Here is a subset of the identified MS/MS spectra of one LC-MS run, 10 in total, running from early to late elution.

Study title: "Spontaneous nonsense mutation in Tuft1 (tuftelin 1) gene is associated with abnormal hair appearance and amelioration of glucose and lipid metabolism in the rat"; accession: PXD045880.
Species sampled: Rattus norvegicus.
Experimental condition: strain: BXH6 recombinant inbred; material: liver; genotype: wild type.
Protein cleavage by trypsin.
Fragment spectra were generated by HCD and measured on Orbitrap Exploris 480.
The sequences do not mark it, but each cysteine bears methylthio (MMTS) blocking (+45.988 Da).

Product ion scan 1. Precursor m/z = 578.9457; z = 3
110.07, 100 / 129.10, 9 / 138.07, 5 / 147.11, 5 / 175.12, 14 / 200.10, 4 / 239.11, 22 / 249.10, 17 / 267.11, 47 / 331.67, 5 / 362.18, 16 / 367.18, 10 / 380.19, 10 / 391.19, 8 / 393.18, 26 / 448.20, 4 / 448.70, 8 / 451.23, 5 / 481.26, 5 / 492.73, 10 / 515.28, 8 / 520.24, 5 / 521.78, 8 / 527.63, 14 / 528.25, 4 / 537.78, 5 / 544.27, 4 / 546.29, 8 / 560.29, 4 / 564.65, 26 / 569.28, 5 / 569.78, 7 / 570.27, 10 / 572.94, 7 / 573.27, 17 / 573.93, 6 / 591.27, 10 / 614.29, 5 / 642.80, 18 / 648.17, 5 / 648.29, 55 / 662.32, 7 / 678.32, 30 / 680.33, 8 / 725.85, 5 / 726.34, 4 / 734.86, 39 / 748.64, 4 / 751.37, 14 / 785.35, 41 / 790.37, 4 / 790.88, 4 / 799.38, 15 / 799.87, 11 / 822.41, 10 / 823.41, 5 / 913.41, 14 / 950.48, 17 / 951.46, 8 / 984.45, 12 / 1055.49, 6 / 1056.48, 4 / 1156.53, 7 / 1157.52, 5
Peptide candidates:
#1 HELAGATAAQHGAESER (confidence 99%)
Modifications: none; Formula: C70H111N25O27; Mass error: +4.1 ppm; Bonds covered: 15 of 16; Protein: Nuclear mitotic apparatus protein 1 (Numa1, F1LW91); Position in protein: 781-797; Precursor neutral mass: 1733.815 Da
Fragment assignments:
- 175.12: y1
- 391.19: y3
- 520.24: y4
- 591.27: y5
- 648.29: y6
- 785.35: y7
- 393.18: y7++
- 913.41: y8
- 984.45: y9
- 492.73: y9++
- 1055.49: y10
- 528.25: y10++
- 1156.53: y11
- 614.29: y12++
- 642.80: y13++
- 678.32: y14++
- 734.86: y15++
- 799.38: y16++
- 267.11: b2
- 380.19: b3
- 451.23: b4
- 680.33: b7
- 751.37: b8
- 822.41: b9
- 950.48: b10
- 544.27: b11++
- 448.20: y8-H2O++
- 448.70: y8-NH3++
- 725.85: y15-H2O++
- 726.34: y15-NH3++
- 790.37: y16-H2O++
- 249.10: b2-H2O
- 362.18: b3-H2O
- 662.32: b7-H2O
- 331.67: b7-H2O++
- 367.18: b8-H2O++
- 239.11: a2
- 572.94: prec-H2O+++
- 573.27: prec-NH3+++
- 200.10: AQ internal
- 110.07: immonium H

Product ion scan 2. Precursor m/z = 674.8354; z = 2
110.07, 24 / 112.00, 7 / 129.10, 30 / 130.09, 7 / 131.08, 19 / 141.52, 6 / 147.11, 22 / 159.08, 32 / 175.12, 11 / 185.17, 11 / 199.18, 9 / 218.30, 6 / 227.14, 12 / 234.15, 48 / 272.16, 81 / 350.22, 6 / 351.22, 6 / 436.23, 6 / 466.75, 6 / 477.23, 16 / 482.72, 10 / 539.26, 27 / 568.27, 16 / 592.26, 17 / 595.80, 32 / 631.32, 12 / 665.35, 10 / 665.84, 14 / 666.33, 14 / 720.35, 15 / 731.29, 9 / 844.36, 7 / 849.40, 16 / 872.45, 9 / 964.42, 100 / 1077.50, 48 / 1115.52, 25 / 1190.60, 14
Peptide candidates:
#1 SALIDEKDQDSK (confidence 99%)
Modifications: none; Formula: C55H93N15O24; Mass error: +3.3 ppm; Bonds covered: 10 of 11; Protein: Glutaredoxin-related protein 5, mitochondrial (Glrx5, D4ADD7); Position in protein: 203-214; Precursor neutral mass: 1347.656 Da
Fragment assignments:
- 147.11: y1
- 234.15: y2
- 477.23: y4
- 592.26: y5
- 720.35: y6
- 849.40: y7
- 964.42: y8
- 482.72: y8++
- 1077.50: y9
- 539.26: y9++
- 1190.60: y10
- 595.80: y10++
- 631.32: y11++
- 159.08: b2
- 272.16: b3
- 1115.52: b10
- 129.10: y1-H2O
- 130.09: y1-NH3
- 131.08: a2
- 665.84: prec-H2O++
- 666.33: prec-NH3++

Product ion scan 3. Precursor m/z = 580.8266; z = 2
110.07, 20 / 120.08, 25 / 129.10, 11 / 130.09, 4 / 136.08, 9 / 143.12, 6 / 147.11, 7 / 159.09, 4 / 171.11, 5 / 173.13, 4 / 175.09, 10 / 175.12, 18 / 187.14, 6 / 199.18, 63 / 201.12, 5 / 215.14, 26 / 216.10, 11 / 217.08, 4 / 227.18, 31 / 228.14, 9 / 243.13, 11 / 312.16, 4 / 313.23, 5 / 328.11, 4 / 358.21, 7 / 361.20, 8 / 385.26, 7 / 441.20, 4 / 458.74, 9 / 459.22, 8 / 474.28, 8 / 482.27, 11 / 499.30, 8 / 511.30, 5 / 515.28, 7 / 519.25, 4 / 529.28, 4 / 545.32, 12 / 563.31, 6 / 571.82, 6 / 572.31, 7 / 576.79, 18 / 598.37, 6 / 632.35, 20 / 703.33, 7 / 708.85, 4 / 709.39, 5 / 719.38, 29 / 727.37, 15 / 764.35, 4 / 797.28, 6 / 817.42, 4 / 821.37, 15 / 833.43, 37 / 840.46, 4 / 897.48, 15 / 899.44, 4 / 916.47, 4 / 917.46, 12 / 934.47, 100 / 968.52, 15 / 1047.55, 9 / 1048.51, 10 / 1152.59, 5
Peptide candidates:
#1 LLTNSSALWR (confidence 99%)
Modifications: none; Formula: C52H85N15O15; Mass error: +3.2 ppm; Bonds covered: 9 of 9; Protein: Threonine--tRNA ligase, mitochondrial (Tars2, Q68FW7); Position in protein: 261-270; Precursor neutral mass: 1159.639 Da
Fragment assignments:
- 175.12: y1
- 361.20: y2
- 474.28: y3
- 545.32: y4
- 632.35: y5
- 719.38: y6
- 833.43: y7
- 934.47: y8
- 1047.55: y9
- 227.18: b2
- 916.47: y8-H2O
- 458.74: y8-H2O++
- 515.28: y9-H2O++
- 968.52: b9-H2O
- 199.18: a2
- 571.82: prec-H2O++
- 572.31: prec-NH3++
- 187.14: LT-CO internal
- 215.14: LT internal
- 216.10: TN internal
- 159.09: immonium W

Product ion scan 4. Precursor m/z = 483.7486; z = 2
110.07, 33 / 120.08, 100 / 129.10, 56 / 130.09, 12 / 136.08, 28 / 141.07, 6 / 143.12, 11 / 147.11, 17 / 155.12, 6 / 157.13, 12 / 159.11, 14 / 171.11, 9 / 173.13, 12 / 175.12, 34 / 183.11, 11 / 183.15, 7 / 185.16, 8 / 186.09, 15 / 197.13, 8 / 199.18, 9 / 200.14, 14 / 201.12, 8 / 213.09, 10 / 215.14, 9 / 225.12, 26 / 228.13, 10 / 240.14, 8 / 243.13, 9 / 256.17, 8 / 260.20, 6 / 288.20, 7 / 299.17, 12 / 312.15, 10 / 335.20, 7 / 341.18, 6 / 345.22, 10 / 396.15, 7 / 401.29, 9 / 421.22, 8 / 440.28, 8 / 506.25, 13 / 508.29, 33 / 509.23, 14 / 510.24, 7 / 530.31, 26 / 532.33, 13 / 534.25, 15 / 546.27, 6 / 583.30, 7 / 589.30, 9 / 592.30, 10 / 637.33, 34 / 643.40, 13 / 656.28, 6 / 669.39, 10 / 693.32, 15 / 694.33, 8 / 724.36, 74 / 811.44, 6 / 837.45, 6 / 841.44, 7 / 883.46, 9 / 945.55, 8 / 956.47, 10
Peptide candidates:
#1 [Acetyl]-SLSEYAVR (confidence 85%)
#2 ELSADYLR (confidence 10%)
The fragments do not clearly separate these candidates.
Modifications: acetylation on the N-terminus; Formula: C42H67N11O15; Mass error: +0.9 ppm; Bonds covered: 6 of 7; Protein: Small ribosomal subunit protein mS33 (Mrps33, Q0ZFS4); Position in protein: 16-23; Precursor neutral mass: 965.483 Da
Fragment assignments (top candidate):
- 175.12: y1
- 345.22: y3
- 508.29: y4
- 637.33: y5
- 724.36: y6
- 837.45: y7
- 243.13: b2
- 225.12: b2-H2O
- 312.15: b3-H2O
- 215.14: a2
- 136.08: immonium Y

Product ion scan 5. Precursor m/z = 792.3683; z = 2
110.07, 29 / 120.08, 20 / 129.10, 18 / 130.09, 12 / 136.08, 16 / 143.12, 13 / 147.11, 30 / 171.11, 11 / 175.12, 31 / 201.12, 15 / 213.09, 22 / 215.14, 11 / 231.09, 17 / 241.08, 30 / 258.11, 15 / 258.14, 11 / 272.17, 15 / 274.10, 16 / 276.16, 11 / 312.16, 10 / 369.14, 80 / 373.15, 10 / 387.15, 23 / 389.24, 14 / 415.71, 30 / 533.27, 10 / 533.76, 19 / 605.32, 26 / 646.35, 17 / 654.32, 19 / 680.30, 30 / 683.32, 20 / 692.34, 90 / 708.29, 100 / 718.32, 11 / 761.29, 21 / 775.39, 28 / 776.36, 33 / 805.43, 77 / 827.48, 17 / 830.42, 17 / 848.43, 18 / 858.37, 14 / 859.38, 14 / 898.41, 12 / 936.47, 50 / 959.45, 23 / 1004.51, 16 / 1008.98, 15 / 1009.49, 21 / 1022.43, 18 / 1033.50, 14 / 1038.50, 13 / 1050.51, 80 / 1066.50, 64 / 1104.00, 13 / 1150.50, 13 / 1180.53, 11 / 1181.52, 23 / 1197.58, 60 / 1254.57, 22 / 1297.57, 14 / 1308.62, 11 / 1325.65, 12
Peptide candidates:
#1 EEQFNMLSSELEK (confidence 99%)
Modifications: none; Formula: C67H106N16O26S; Mass error: +2.2 ppm; Bonds covered: 10 of 12; Precursor neutral mass: 1582.722 Da
Fragment assignments:
- 147.11: y1
- 276.16: y2
- 389.24: y3
- 605.32: y5
- 692.34: y6
- 805.43: y7
- 936.47: y8
- 1050.51: y9
- 1197.58: y10
- 1325.65: y11
- 387.15: b3
- 129.10: y1-H2O
- 130.09: y1-NH3
- 258.14: y2-H2O
- 1308.62: y11-NH3
- 654.32: y11-H2O++
- 241.08: b2-H2O
- 369.14: b3-H2O
- 761.29: b6-H2O
- 231.09: a2
- 201.12: LS internal
- 258.11: EQ internal
- 120.08: immonium F
Probably co-isolated: DGTMDPAGTCTTLTR, charge 2, m/z 793.34; its peaks: y1 175.12, b3 274.10, y8 898.41, y10 1066.50, y11 1181.52

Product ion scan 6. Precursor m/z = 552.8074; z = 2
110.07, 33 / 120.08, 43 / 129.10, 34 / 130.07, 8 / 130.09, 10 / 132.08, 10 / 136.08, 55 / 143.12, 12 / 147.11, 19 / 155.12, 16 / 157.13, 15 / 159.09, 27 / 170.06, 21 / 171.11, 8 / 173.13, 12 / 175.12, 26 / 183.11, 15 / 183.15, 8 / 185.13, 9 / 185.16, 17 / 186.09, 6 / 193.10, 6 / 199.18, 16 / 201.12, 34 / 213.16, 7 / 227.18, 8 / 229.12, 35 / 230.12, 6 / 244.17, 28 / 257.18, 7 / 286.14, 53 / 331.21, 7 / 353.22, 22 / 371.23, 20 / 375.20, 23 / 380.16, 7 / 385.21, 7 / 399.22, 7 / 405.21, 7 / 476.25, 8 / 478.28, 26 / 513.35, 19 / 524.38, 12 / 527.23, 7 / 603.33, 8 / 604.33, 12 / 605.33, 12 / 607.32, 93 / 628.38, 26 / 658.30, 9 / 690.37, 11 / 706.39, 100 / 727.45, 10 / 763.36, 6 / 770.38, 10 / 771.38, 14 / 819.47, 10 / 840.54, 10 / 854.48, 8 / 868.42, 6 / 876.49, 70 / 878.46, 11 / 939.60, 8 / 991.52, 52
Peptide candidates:
#1 LDGLVEFGVR (confidence 99%)
Modifications: none; Formula: C50H81N13O15; Mass error: +2.5 ppm; Bonds covered: 8 of 9; Protein: Complement component C8 beta chain (C8b, P55314); Position in protein: 259-268; Precursor neutral mass: 1103.600 Da
Fragment assignments:
- 175.12: y1
- 331.21: y3
- 478.28: y4
- 607.32: y5
- 706.39: y6
- 819.47: y7
- 876.49: y8
- 991.52: y9
- 229.12: b2
- 286.14: b3
- 399.22: b4
- 201.12: a2
- 371.23: a4
- 143.12: GL-CO internal
- 171.11: GL internal
- 185.16: LV-CO internal
- 213.16: LV internal
- 385.21: DGLV internal
- 120.08: immonium F

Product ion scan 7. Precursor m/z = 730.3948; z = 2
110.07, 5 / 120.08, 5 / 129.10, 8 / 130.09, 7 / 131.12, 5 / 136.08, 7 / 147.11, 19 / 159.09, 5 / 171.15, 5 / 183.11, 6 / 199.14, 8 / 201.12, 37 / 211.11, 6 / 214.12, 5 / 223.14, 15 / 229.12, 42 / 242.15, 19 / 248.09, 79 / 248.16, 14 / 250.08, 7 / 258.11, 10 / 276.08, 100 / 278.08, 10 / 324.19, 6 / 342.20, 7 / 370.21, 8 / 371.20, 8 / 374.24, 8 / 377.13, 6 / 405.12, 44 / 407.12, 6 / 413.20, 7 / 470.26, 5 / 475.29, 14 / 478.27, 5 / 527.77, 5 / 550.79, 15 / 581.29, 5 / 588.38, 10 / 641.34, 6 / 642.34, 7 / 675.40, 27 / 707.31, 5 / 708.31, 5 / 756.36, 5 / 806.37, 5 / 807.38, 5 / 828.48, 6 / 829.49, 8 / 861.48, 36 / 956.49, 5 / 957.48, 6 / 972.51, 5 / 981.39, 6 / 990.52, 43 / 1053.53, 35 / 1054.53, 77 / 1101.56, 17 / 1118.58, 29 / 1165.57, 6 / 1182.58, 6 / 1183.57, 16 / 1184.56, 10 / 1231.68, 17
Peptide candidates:
#1 EVIQEWSLTNIK (confidence 99%)
Modifications: none; Formula: C66H106N16O21; Mass error: +2.2 ppm; Bonds covered: 9 of 11; Protein: Talin 1 (Tln1, G3V852); Position in protein: 346-357; Precursor neutral mass: 1458.775 Da
Fragment assignments:
- 147.11: y1
- 374.24: y3
- 475.29: y4
- 588.38: y5
- 675.40: y6
- 861.48: y7
- 990.52: y8
- 1118.58: y9
- 1231.68: y10
- 229.12: b2
- 342.20: b3
- 470.26: b4
- 129.10: y1-H2O
- 130.09: y1-NH3
- 972.51: y8-H2O
- 1101.56: y9-NH3
- 550.79: y9-H2O++
- 211.11: b2-H2O
- 324.19: b3-H2O
- 581.29: b5-H2O
- 1182.58: b10-H2O
- 1183.57: b10-NH3
- 201.12: a2
- 159.09: immonium W

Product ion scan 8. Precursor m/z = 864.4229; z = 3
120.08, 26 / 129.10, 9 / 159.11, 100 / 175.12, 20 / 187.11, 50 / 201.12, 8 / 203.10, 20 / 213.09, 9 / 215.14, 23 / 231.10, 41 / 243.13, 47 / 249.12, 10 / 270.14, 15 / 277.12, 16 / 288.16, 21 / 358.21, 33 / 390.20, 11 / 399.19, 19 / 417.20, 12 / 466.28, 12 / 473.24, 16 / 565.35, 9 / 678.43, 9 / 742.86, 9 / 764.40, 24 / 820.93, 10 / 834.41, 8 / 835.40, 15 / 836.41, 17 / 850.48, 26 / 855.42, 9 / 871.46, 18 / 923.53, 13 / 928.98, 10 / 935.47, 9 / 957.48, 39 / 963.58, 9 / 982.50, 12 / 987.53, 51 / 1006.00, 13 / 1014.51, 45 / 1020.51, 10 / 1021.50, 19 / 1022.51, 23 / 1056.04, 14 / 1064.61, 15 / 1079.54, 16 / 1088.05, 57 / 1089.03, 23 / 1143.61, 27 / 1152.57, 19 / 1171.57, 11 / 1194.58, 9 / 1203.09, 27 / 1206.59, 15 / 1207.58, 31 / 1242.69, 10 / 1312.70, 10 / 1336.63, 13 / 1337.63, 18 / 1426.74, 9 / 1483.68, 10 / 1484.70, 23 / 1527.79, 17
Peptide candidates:
#1 SVTEFNGDTITNTM[Oxidation]TLGDIVYKR (confidence 90%)
Modifications: oxidation on M14; Formula: C111H179N29O40S; Mass error: -4.5 ppm; Bonds covered: 18 of 22; Protein: Fatty acid-binding protein, liver (Fabp1, P02692); Position in protein: 100-122; Precursor neutral mass: 2590.247 Da
Fragment assignments:
- 175.12: y1
- 466.28: y3
- 565.35: y4
- 678.43: y5
- 850.48: y7
- 963.58: y8
- 1064.61: y9
- 1312.70: y11
- 1426.74: y12
- 1527.79: y13
- 764.40: y13++
- 820.93: y14++
- 871.46: y15++
- 928.98: y16++
- 957.48: y17++
- 1014.51: y18++
- 1088.05: y19++
- 1152.57: y20++
- 1203.09: y21++
- 187.11: b2
- 288.16: b3
- 417.20: b4
- 1006.00: y18-NH3++
- 1056.04: y19-CH4SO++
- 1079.54: y19-NH3++
- 1194.58: y21-NH3++
- 270.14: b3-H2O
- 399.19: b4-H2O
- 159.11: a2
- 201.12: VT internal
- 203.10: TE-CO internal
- 213.09: TE-H2O internal
- 215.14: TI internal
- 231.10: TE internal
- 249.12: EF-CO internal
- 277.12: EF internal
- 120.08: immonium F

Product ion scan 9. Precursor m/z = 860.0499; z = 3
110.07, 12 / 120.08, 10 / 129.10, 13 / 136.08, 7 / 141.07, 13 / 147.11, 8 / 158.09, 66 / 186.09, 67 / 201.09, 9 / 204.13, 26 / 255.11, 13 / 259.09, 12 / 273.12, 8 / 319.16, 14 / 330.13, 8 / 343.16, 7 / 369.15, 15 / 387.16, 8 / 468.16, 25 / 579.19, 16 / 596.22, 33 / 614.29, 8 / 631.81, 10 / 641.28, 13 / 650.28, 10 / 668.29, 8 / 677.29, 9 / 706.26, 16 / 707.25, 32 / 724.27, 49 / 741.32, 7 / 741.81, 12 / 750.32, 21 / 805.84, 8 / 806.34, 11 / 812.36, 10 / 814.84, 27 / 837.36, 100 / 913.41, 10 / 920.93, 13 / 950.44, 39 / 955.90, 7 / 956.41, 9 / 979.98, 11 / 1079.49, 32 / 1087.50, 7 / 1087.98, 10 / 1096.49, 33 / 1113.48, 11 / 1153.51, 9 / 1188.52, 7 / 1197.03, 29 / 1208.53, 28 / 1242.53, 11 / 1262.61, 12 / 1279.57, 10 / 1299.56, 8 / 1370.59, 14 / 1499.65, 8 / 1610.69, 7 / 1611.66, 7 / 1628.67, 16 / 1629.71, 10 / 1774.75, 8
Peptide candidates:
#1 NASNPLAHYDDTAEEILQQCDGK (confidence 99%)
Modifications: only the fixed ones; Formula: C106H164N30O41S2; Mass error: +6.5 ppm; Bonds covered: 16 of 22; Protein: Cystathionine beta-synthase (Cbs, P32232); Position in protein: 222-244; Precursor neutral mass: 2577.128 Da
Fragment assignments:
- 147.11: y1
- 204.13: y2
- 319.16: y3
- 468.16: y4
- 596.22: y5
- 724.27: y6
- 837.36: y7
- 950.44: y8
- 1079.49: y9
- 1208.53: y10
- 1279.57: y11
- 805.84: y14++
- 955.90: y16++
- 1096.49: y19++
- 1153.51: y20++
- 1197.03: y21++
- 186.09: b2
- 273.12: b3
- 387.16: b4
- 1299.56: b12
- 650.28: b12++
- 1370.59: b13
- 1499.65: b14
- 750.32: b14++
- 1628.67: b15
- 814.84: b15++
- 129.10: y1-H2O
- 579.19: y5-NH3
- 706.26: y6-H2O
- 707.25: y6-NH3
- 1087.98: y19-NH3++
- 255.11: b3-H2O
- 369.15: b4-H2O
- 641.28: b12-H2O++
- 677.29: b13-NH3++
- 741.32: b14-H2O++
- 741.81: b14-NH3++
- 1611.66: b15-NH3
- 806.34: b15-NH3++
- 158.09: a2
- 201.09: AE internal
- 259.09: EE internal
- 330.13: AEE internal
- 110.07: immonium H
- 136.08: immonium Y
- 956.41: y16++ M+1

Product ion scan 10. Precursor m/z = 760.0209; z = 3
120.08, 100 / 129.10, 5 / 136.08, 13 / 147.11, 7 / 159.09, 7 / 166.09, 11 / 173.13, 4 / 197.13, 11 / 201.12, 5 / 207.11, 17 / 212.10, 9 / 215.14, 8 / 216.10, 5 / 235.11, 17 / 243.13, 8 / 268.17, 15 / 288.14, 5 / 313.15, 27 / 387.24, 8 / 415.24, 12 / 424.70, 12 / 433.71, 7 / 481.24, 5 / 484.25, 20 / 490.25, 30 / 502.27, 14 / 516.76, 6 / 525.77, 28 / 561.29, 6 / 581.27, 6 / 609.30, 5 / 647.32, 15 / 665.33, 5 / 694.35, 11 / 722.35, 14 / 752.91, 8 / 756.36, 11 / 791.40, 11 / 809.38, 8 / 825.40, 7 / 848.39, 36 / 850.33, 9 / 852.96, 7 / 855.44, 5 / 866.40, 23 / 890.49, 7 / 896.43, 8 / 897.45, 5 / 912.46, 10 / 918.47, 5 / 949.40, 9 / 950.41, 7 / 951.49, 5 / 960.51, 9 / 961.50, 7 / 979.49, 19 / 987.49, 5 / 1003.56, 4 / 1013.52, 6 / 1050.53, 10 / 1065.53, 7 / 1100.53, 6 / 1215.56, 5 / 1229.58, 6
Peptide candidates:
#1 TGMVLLCGEITSMAMIDYQR (confidence 90%)
Modifications: only the fixed ones; Formula: C95H160N24O30S5; Mass error: +3.2 ppm; Bonds covered: 7 of 19; Protein: S-adenosylmethionine synthase isoform type-1 (Mat1a, P13444); Position in protein: 63-82; Precursor neutral mass: 2277.041 Da
Fragment assignments:
- 581.27: y4
- 694.35: y5
- 825.40: y6
- 896.43: y7
- 1215.56: y10
- 502.27: b5
- 950.41: b9
- 484.25: b5-H2O
- 136.08: immonium Y